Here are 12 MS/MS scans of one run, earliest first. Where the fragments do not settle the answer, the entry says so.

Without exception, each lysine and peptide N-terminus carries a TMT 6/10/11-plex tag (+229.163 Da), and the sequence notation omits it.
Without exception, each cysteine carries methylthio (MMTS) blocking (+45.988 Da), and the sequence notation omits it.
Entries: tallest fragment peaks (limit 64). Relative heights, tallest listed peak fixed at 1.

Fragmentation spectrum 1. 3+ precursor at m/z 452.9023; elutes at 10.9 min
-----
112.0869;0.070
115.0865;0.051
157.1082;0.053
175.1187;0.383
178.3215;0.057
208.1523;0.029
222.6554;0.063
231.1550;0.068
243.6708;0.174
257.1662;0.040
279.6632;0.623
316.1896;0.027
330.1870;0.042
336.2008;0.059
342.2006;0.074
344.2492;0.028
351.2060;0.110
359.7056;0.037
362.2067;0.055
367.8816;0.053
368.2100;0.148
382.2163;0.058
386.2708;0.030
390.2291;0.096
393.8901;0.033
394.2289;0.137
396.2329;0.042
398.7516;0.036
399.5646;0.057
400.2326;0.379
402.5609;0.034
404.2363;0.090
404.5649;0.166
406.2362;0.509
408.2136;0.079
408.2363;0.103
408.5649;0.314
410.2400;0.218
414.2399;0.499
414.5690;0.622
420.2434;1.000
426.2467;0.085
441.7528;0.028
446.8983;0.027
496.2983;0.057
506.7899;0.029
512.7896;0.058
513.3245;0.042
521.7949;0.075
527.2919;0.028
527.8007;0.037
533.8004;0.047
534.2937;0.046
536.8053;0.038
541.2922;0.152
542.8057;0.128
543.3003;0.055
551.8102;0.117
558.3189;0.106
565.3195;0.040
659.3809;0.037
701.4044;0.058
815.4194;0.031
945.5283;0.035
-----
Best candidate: RGDTSS[Phospho]LRR (0.90); alternatively RGDTS[Phospho]SLRR (0.05)
Too few site-determining ions to place the modification firmly.
Explained intensity: 37% | Bond coverage: 5 of 8 | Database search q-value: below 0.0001 | Residues whose order the peaks leave open: G2-D3, S5-S6, L7-R8
Identified fragments, assuming the first:
| m/z | ion |
|---|---|
| 112.0869 | imm R-NH3 |
| 157.1082 | y1-H2O+ |
| 175.1187 | y1+ |
| 222.6554 | y3++ |
| 257.1662 | y4-H3PO4++ |
| 279.6632 | b3++ |
| 330.1870 | b4++ |
| 351.2060 | y6-H3PO4++ |
| 386.2708 | b1+ |
| 408.2136 | b6-H3PO4++ |
| 420.2434 | prec-H3PO4+++ |
| 446.8983 | prec-H2O+++ |
| 513.3245 | y4-H3PO4+ |
| 541.2922 | b3-NH3+ |
| 542.8057 | b8-H3PO4++ |
| 558.3189 | b3+ |
| 701.4044 | y6-H3PO4+ |
| 815.4194 | b6-H3PO4+ |

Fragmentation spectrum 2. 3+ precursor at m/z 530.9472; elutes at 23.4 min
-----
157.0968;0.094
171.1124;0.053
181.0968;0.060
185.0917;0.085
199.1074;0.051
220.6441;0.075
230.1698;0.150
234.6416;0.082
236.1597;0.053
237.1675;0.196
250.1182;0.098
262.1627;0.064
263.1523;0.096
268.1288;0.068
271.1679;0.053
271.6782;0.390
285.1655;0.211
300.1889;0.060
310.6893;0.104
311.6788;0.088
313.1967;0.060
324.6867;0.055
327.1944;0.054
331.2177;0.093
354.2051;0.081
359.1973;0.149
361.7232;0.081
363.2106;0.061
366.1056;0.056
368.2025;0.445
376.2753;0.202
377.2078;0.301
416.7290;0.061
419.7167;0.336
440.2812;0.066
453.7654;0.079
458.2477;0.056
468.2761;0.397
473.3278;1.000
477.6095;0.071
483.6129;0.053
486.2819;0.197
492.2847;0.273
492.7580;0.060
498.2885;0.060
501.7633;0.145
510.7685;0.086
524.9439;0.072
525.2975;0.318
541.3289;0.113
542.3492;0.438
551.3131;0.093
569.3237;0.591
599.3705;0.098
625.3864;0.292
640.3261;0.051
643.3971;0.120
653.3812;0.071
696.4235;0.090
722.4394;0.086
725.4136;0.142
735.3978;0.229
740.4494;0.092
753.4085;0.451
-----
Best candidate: THTPSPTS[Phospho]PK (0.99)
Explained intensity: 69% | Bond coverage: 7 of 9 | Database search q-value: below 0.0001 | Residues whose order the peaks leave open: P4-S5, P6-T7
Identified fragments:
| m/z | ion |
|---|---|
| 157.0968 | int PS-CO |
| 171.1124 | int TP-CO |
| 181.0968 | int TP-H2O |
| 185.0917 | int PS |
| 199.1074 | int TP |
| 230.1698 | intact tag |
| 234.6416 | b2++ |
| 237.1675 | y2++ |
| 271.6782 | y3-H3PO4++ |
| 285.1655 | b3++ |
| 324.6867 | b4-H2O++ |
| 331.2177 | b1+ |
| 366.1056 | int PTS[Phospho] |
| 368.2025 | b5-H2O++ |
| 376.2753 | y1+ |
| 377.2078 | b5++ |
| 416.7290 | b6-H2O++ |
| 419.7167 | y5++ |
| 440.2812 | a2+ |
| 468.2761 | b2+ |
| 473.3278 | y2+ |
| 498.2885 | prec-H3PO4+++ |
| 510.7685 | b8-H3PO4++ |
| 524.9439 | prec-H2O+++ |
| 541.3289 | a3+ |
| 542.3492 | y3-H3PO4+ |
| 551.3131 | b3-H2O+ |
| 569.3237 | b3+ |
| 640.3261 | y3+ |
| 643.3971 | y4-H3PO4+ |
| 725.4136 | a5+ |
| 735.3978 | b5-H2O+ |
| 740.4494 | y5-H3PO4+ |
| 753.4085 | b5+ |

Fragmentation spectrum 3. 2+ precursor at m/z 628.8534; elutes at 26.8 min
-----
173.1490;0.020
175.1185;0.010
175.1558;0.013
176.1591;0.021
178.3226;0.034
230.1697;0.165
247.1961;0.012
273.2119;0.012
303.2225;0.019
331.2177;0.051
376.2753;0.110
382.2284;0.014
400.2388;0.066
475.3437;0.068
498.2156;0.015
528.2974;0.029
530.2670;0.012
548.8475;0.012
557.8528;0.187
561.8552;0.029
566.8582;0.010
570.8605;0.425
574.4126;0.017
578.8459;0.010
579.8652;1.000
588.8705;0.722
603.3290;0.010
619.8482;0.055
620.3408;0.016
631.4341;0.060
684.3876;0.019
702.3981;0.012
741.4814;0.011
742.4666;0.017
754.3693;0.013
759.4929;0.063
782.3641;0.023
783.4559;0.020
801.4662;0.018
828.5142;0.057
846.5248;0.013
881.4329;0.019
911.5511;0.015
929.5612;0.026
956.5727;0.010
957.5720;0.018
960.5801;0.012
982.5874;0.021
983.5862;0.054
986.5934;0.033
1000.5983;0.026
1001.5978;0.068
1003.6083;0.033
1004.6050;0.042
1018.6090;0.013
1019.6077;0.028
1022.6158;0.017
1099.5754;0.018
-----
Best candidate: TS[Phospho]QGVVK (0.98)
Explained intensity: 48% | Bond coverage: 6 of 6 | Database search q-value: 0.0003 | Residues whose order the peaks leave open: none
Identified fragments:
| m/z | ion |
|---|---|
| 230.1697 | intact tag |
| 303.2225 | a1+ |
| 331.2177 | b1+ |
| 376.2753 | y1+ |
| 400.2388 | b2-H3PO4+ |
| 475.3437 | y2+ |
| 498.2156 | b2+ |
| 528.2974 | b3-H3PO4+ |
| 574.4126 | y3+ |
| 579.8652 | prec-H3PO4++ |
| 619.8482 | prec-H2O++ |
| 620.3408 | prec-NH3++ |
| 631.4341 | y4+ |
| 684.3876 | b5-H3PO4+ |
| 742.4666 | y5-NH3+ |
| 754.3693 | a5+ |
| 759.4929 | y5+ |
| 782.3641 | b5+ |
| 783.4559 | b6-H3PO4+ |
| 828.5142 | y6-H3PO4+ |
| 881.4329 | b6+ |

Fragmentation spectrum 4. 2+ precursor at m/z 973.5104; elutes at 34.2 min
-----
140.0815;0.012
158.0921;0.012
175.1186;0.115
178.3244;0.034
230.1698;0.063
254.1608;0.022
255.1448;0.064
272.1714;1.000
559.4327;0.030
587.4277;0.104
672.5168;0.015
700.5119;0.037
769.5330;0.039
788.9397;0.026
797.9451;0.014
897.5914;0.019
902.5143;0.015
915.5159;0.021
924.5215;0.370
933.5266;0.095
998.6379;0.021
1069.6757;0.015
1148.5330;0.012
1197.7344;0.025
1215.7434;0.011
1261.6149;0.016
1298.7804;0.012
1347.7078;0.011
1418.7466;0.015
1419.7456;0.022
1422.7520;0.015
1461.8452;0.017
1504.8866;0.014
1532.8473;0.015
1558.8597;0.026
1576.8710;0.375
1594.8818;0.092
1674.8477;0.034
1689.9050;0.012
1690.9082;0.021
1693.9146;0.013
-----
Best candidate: KIS[Phospho]QTAQTYDPR (0.70); alternatively KISQTAQT[Phospho]YDPR (0.15); alternatively KISQT[Phospho]AQTYDPR (0.10)
Too few site-determining ions to place the modification firmly.
Identified fragments, assuming the first:
| m/z | ion |
|---|---|
| 158.0921 | y1-NH3+ |
| 175.1186 | y1+ |
| 230.1698 | intact tag |
| 254.1608 | y2-H2O+ |
| 255.1448 | y2-NH3+ |
| 272.1714 | y2+ |
| 559.4327 | a1+ |
| 587.4277 | b1+ |
| 672.5168 | a2+ |
| 700.5119 | b2+ |
| 769.5330 | b3-H3PO4+ |
| 788.9397 | b10-H3PO4++ |
| 897.5914 | b4-H3PO4+ |
| 924.5215 | prec-H3PO4++ |
| 998.6379 | b5-H3PO4+ |
| 1069.6757 | b6-H3PO4+ |
| 1148.5330 | y10-H3PO4+ |
| 1197.7344 | b7-H3PO4+ |
| 1261.6149 | y11-H3PO4+ |
| 1298.7804 | b8-H3PO4+ |
| 1461.8452 | b9-H3PO4+ |
| 1576.8710 | b10-H3PO4+ |
| 1674.8477 | b10+ |

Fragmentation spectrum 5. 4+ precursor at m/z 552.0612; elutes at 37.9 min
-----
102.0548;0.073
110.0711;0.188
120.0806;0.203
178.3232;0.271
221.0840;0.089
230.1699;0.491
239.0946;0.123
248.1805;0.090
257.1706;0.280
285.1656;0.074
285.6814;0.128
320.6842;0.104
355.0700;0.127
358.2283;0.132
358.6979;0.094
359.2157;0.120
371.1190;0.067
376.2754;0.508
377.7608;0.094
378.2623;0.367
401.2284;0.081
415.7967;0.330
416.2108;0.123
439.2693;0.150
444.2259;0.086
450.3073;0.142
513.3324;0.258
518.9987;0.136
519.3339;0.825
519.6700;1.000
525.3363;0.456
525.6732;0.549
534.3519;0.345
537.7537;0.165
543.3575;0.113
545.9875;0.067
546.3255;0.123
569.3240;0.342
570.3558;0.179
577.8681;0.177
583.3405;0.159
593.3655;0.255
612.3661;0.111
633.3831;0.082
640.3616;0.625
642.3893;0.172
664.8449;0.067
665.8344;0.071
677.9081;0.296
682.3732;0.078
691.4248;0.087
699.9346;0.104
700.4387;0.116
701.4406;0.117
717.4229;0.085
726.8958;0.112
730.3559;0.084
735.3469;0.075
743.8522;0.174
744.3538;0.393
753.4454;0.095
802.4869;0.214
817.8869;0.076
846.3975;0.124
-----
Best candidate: GAPNALAESPAS[Phospho]PKK (0.98)
Explained intensity: 32% | Bond coverage: 7 of 14 | Residues whose order the peaks leave open: G1-A2, P3-N4, A7-S9, P10-S12, P13-K14
Identified fragments:
| m/z | ion |
|---|---|
| 102.0548 | imm E |
| 230.1699 | intact tag |
| 358.2283 | b2+ |
| 376.2754 | y1+ |
| 415.7967 | y3++ |
| 450.3073 | y4-H3PO4++ |
| 534.3519 | y6-H3PO4++ |
| 569.3240 | b4+ |
| 577.8681 | y7-H3PO4++ |
| 583.3405 | y6++ |
| 612.3661 | a5+ |
| 640.3616 | b5+ |
| 642.3893 | y8-H3PO4++ |
| 677.9081 | y9-H3PO4++ |
| 682.3732 | y8-H2O++ |
| 726.8958 | y9++ |
| 753.4454 | b6+ |

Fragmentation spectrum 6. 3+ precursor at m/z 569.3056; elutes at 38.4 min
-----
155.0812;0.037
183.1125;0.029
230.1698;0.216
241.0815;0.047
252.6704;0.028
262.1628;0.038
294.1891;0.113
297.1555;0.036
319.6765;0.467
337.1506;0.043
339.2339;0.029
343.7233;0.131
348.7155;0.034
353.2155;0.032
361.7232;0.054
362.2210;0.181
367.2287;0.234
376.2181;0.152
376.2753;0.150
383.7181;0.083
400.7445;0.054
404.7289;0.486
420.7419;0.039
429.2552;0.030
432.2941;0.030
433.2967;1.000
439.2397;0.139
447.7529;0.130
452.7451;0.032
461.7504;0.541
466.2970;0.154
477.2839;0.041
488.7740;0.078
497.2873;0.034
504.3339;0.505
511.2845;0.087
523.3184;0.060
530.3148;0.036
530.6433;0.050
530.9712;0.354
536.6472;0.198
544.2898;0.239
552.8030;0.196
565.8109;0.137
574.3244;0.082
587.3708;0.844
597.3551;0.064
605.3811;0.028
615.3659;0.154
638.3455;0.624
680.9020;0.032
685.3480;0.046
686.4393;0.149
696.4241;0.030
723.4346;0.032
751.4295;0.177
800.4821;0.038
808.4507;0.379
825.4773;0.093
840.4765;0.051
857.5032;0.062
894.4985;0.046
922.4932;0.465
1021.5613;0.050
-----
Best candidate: HVGDLGNVT[Phospho]AGK (0.99)
Explained intensity: 76% | Bond coverage: 11 of 11 | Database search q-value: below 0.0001 | Residues whose order the peaks leave open: none
Identified fragments:
| m/z | ion |
|---|---|
| 230.1698 | intact tag |
| 252.6704 | y3++ |
| 262.1628 | b3++ |
| 294.1891 | y4-H3PO4++ |
| 319.6765 | b4++ |
| 339.2339 | a1+ |
| 343.7233 | y5-H3PO4++ |
| 367.2287 | b1+ |
| 376.2181 | b5++ |
| 376.2753 | y1+ |
| 400.7445 | y6-H3PO4++ |
| 404.7289 | b6++ |
| 429.2552 | y7-H3PO4++ |
| 433.2967 | y2+ |
| 452.7451 | b7-H2O++ |
| 461.7504 | b7++ |
| 466.2970 | b2+ |
| 504.3339 | y3+ |
| 511.2845 | b8++ |
| 523.3184 | b3+ |
| 536.6472 | prec-H3PO4+++ |
| 552.8030 | b9-H3PO4++ |
| 587.3708 | y4-H3PO4+ |
| 638.3455 | b4+ |
| 685.3480 | y4+ |
| 686.4393 | y5-H3PO4+ |
| 723.4346 | a5+ |
| 751.4295 | b5+ |
| 800.4821 | y6-H3PO4+ |
| 808.4507 | b6+ |
| 857.5032 | y7-H3PO4+ |
| 894.4985 | a7+ |
| 922.4932 | b7+ |
| 1021.5613 | b8+ |

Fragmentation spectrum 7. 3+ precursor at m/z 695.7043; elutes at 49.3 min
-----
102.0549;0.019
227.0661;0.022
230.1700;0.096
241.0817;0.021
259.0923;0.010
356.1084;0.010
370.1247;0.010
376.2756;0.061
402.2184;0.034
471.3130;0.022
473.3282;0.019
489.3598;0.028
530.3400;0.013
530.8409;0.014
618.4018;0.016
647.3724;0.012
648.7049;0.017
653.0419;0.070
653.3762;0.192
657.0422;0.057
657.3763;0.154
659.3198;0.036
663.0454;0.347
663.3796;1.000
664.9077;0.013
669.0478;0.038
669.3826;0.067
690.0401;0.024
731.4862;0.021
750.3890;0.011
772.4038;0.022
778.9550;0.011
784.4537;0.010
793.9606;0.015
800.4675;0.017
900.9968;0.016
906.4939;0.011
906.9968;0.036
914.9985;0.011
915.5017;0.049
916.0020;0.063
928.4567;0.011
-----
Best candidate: GDQELS[Phospho]STARLEIK (0.60); alternatively GDQELSS[Phospho]TARLEIK (0.40)
Too few site-determining ions to place the modification firmly.
Identified fragments, assuming the first:
| m/z | ion |
|---|---|
| 102.0549 | imm E |
| 230.1700 | intact tag |
| 376.2756 | y1+ |
| 402.2184 | b2+ |
| 489.3598 | y2+ |
| 530.3400 | y7++ |
| 530.8409 | y7++ 13C |
| 618.4018 | y3+ |
| 659.3198 | b4+ |
| 663.0454 | prec-H3PO4+++ |
| 664.9077 | y10-H3PO4++ |
| 731.4862 | y4+ |
| 772.4038 | b5+ |
| 928.4567 | b7-H3PO4+ |

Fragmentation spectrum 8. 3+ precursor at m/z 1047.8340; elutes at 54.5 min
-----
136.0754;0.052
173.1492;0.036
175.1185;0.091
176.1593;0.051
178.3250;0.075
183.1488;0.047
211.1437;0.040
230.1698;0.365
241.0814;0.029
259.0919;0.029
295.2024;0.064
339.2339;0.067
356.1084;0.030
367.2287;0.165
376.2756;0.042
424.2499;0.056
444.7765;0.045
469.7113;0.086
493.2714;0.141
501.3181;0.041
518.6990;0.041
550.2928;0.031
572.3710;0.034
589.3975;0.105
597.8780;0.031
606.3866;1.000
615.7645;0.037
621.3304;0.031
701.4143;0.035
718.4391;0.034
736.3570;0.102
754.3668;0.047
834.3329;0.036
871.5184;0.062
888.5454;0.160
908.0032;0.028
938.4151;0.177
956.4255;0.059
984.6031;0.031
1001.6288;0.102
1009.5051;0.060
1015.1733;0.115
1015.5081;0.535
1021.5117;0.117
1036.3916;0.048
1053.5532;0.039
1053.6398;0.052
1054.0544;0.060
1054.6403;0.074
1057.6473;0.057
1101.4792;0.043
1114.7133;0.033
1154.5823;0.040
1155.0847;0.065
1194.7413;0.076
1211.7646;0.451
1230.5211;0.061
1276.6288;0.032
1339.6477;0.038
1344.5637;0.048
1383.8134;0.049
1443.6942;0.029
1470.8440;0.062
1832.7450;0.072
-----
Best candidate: HGS[Phospho]GADSDYENTQSGDPLLGLEGKR (0.98)
Explained intensity: 76% | Bond coverage: 13 of 24 | Residues whose order the peaks leave open: S3-D6, S7-D8, Y9-Q13, G15-D16, G20-L21, G23-K24
Identified fragments:
| m/z | ion |
|---|---|
| 136.0754 | imm Y |
| 175.1185 | y1+ |
| 183.1488 | int PL-CO |
| 211.1437 | int PL |
| 230.1698 | intact tag |
| 295.2024 | y3++ |
| 339.2339 | a1+ |
| 367.2287 | b1+ |
| 424.2499 | b2+ |
| 444.7765 | y6++ |
| 469.7113 | b8-H3PO4++ |
| 493.2714 | b3-H3PO4+ |
| 501.3181 | y7++ |
| 518.6990 | b8++ |
| 550.2928 | b4-H3PO4+ |
| 572.3710 | y3-NH3+ |
| 589.3975 | y3+ |
| 597.8780 | y9-NH3++ |
| 606.3866 | y9++ |
| 615.7645 | b10-H3PO4++ |
| 621.3304 | b5-H3PO4+ |
| 701.4143 | y4-NH3+ |
| 718.4391 | y4+ |
| 736.3570 | b6-H3PO4+ |
| 834.3329 | b6+ |
| 871.5184 | y6-NH3+ |
| 888.5454 | y6+ |
| 938.4151 | b8-H3PO4+ |
| 984.6031 | y7-NH3+ |
| 1001.6288 | y7+ |
| 1015.1733 | prec-H3PO4+++ |
| 1036.3916 | b8+ |
| 1053.5532 | y17++ |
| 1054.0544 | y17++ 13C |
| 1101.4792 | b9-H3PO4+ |
| 1114.7133 | y8+ |
| 1154.5823 | y19++ |
| 1155.0847 | y19++ 13C |
| 1194.7413 | y9-NH3+ |
| 1211.7646 | y9+ |
| 1230.5211 | b10-H3PO4+ |
| 1344.5637 | b11-H3PO4+ |
| 1383.8134 | y11+ |
| 1470.8440 | y12+ |
| 1832.7450 | b16-H3PO4+ |

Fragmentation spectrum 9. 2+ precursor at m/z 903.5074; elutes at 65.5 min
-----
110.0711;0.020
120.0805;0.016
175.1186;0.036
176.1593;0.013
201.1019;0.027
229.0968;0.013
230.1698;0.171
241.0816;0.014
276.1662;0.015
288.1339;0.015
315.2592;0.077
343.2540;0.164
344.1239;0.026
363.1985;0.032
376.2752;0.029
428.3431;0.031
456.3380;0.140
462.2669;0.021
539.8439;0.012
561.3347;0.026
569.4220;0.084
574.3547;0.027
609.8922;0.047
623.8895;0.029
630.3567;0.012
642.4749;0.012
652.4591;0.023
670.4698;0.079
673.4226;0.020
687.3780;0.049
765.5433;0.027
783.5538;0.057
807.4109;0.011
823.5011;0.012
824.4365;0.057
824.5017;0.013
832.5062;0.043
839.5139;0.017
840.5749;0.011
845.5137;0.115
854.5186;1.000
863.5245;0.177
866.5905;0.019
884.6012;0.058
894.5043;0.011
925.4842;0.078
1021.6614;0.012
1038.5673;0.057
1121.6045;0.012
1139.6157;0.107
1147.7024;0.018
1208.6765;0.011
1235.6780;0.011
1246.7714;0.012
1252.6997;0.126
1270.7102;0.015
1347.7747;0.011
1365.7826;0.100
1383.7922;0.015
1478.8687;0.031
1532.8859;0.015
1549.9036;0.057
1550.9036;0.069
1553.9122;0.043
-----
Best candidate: LILTLTHGS[Phospho]VVSTR (0.99)
Explained intensity: 76% | Bond coverage: 13 of 13 | Residues whose order the peaks leave open: none
Identified fragments:
| m/z | ion |
|---|---|
| 110.0711 | imm H |
| 175.1186 | y1+ |
| 230.1698 | intact tag |
| 276.1662 | y2+ |
| 315.2592 | a1+ |
| 343.2540 | b1+ |
| 363.1985 | y3+ |
| 428.3431 | a2+ |
| 456.3380 | b2+ |
| 462.2669 | y4+ |
| 539.8439 | b8++ |
| 561.3347 | y5+ |
| 569.4220 | b3+ |
| 574.3547 | b9-H3PO4++ |
| 623.8895 | b10-H3PO4++ |
| 630.3567 | y6-H3PO4+ |
| 642.4749 | a4+ |
| 652.4591 | b4-H2O+ |
| 670.4698 | b4+ |
| 673.4226 | b11-H3PO4++ |
| 687.3780 | y7-H3PO4+ |
| 765.5433 | b5-H2O+ |
| 783.5538 | b5+ |
| 824.4365 | y8-H3PO4+ |
| 854.5186 | prec-H3PO4++ |
| 866.5905 | b6-H2O+ |
| 884.6012 | b6+ |
| 894.5043 | prec-H2O++ |
| 925.4842 | y9-H3PO4+ |
| 1021.6614 | b7+ |
| 1038.5673 | y10-H3PO4+ |
| 1139.6157 | y11-H3PO4+ |
| 1147.7024 | b9-H3PO4+ |
| 1246.7714 | b10-H3PO4+ |
| 1252.6997 | y12-H3PO4+ |
| 1365.7826 | y13-H3PO4+ |

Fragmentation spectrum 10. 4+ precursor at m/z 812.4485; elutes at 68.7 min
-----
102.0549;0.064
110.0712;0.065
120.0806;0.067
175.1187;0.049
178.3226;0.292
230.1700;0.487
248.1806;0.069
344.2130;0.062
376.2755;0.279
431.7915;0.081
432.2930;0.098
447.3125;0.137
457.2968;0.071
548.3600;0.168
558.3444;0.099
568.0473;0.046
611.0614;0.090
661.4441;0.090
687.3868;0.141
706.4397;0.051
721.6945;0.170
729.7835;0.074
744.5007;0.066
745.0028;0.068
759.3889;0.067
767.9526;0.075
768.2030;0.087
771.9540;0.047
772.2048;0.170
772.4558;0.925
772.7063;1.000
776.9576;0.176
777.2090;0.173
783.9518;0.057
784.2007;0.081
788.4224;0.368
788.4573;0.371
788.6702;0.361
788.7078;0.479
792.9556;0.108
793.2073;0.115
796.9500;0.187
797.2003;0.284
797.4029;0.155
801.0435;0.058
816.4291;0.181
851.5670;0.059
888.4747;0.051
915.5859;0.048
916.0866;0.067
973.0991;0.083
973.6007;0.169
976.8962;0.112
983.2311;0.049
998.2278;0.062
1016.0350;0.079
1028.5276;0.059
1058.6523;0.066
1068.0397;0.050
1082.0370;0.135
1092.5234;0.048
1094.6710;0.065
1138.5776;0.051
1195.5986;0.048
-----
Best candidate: NLTEEM[Oxidation]AGLDET[Phospho]IAKLTKEK (0.50); alternatively NLTEEM[Oxidation]AGLDETIAKLT[Phospho]KEK (0.35)
Too few site-determining ions to place the modification firmly.
Identified fragments, assuming the first:
| m/z | ion |
|---|---|
| 102.0549 | imm E |
| 230.1700 | intact tag |
| 344.2130 | b1+ |
| 376.2755 | y1+ |
| 431.7915 | y3++ |
| 457.2968 | b2+ |
| 558.3444 | b3+ |
| 687.3868 | b4+ |
| 816.4291 | b5+ |
| 915.5859 | y10-H3PO4++ |
| 916.0866 | y10-H3PO4++ 13C |
| 973.0991 | y11-H3PO4++ |
| 973.6007 | y11-H3PO4++ 13C |

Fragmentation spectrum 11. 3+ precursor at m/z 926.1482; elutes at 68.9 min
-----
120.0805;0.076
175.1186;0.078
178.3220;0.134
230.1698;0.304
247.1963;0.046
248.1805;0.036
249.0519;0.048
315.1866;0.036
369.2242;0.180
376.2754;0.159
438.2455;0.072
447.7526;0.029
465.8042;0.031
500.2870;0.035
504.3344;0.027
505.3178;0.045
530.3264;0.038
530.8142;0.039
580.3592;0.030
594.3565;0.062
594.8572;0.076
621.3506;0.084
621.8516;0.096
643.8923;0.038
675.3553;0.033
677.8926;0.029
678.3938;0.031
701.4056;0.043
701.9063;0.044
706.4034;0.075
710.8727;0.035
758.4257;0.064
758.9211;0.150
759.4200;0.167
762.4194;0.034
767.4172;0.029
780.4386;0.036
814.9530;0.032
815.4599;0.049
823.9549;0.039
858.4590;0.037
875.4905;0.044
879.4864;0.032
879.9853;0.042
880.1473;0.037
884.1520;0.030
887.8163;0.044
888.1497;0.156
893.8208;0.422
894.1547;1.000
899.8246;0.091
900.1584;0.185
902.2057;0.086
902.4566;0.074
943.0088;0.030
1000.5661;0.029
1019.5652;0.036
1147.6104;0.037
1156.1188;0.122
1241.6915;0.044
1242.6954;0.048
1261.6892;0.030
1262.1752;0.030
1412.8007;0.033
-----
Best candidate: LRLEEELELGFSASPPSRS[Phospho]PPR (0.85)
Explained intensity: 22% | Bond coverage: 6 of 21 | Residues whose order the peaks leave open: L1-E6, L7-E8, F11-S19
Identified fragments:
| m/z | ion |
|---|---|
| 120.0805 | imm F |
| 175.1186 | y1+ |
| 230.1698 | intact tag |
| 369.2242 | y3+ |
| 438.2455 | y4-H3PO4+ |
| 500.2870 | b6++ |
| 621.3506 | b8++ |
| 621.8516 | b8++ 13C |
| 677.8926 | b9++ |
| 678.3938 | b9++ 13C |
| 706.4034 | b10++ |
| 875.4905 | y8-H3PO4+ |
| 1241.6915 | b8+ |
| 1242.6954 | b8+ 13C |

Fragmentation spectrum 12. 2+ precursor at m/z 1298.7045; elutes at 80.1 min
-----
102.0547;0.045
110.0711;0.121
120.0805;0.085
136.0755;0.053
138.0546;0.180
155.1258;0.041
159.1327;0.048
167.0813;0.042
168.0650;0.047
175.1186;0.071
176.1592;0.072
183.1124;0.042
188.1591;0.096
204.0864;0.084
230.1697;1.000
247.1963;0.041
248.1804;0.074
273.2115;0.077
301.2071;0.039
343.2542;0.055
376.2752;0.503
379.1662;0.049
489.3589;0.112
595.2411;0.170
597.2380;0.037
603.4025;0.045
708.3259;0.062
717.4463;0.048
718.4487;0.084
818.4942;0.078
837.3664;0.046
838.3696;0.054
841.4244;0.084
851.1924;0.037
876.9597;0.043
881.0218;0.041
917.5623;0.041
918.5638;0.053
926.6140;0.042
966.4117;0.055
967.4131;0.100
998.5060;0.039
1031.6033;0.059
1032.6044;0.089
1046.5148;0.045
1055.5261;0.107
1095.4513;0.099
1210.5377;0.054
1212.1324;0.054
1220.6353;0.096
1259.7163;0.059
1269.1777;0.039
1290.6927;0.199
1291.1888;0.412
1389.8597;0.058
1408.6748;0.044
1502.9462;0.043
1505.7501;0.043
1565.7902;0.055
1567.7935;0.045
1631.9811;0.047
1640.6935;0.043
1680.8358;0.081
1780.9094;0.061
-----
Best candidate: CSELEEELKNVTNNLK (0.99)
Explained intensity: 41% | Bond coverage: 13 of 15 | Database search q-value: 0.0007 | Residues whose order the peaks leave open: S2-E3, L8-K9
Identified fragments:
| m/z | ion |
|---|---|
| 102.0547 | imm E |
| 230.1697 | intact tag |
| 376.2752 | y1+ |
| 379.1662 | b1+ |
| 489.3589 | y2+ |
| 595.2411 | b3+ |
| 603.4025 | y3+ |
| 708.3259 | b4+ |
| 717.4463 | y4+ |
| 818.4942 | y5+ |
| 837.3664 | b5+ |
| 917.5623 | y6+ |
| 966.4117 | b6+ |
| 1031.6033 | y7+ |
| 1095.4513 | b7+ |
| 1565.7902 | b9+ |

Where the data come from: Sample species: Mus musculus. Sample conditions: strain: C57BL/6J; material: quadriceps muscle; extract: TiO2 phosphopeptide enrichment (acetyl-lysine flow-through); sex: female; mixed groups: young, aged, aged + Corylin, pooled reference. Digestion protease: trypsin. For these measurements the instrument was Orbitrap Fusion Lumos.